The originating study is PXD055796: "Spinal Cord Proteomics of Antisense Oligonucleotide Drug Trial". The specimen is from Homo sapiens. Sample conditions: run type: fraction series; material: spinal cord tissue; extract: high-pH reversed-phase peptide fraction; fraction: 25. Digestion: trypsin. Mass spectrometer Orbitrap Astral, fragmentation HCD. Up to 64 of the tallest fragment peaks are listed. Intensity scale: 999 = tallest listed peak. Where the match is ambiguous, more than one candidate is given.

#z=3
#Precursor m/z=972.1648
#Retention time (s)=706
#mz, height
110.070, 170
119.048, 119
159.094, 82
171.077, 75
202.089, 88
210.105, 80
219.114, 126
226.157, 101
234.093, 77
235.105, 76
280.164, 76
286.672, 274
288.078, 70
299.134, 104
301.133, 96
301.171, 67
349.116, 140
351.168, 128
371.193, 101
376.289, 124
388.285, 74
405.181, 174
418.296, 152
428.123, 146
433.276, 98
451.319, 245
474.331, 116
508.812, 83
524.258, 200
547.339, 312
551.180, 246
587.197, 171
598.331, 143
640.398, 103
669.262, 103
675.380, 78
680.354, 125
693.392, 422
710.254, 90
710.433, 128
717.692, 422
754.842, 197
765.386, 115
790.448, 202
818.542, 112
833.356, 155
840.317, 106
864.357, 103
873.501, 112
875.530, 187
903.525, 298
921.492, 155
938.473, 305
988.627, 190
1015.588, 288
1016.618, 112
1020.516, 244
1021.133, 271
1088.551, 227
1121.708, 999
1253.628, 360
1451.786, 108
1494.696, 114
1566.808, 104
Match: [+304.2071]-VASMPLISSTC[+57.0215]DM[+15.9949]VSAAYASTK[+304.2071] (probable, 90%)
Chemical formula: C112[13C]14H210N26[15N]4O41S3
Mass error: -2.0 ppm
Protein: Perilipin-3 (PLIN3, O60664)
Taxon: Homo sapiens
Neutral mass: 2913.473 Da
Order taken from the database: V1-M4, S8-D12, M13-S15, A19-T21
Fragment annotation: {"451.319": "y1", "710.433": "y4", "873.501": "y5", "1015.588": "y7", "693.392": "b4", "790.448": "b5", "903.525": "b6", "1016.618": "b7", "1566.808": "b12", "675.380": "b4-18", "376.289": "a1", "875.530": "a6"}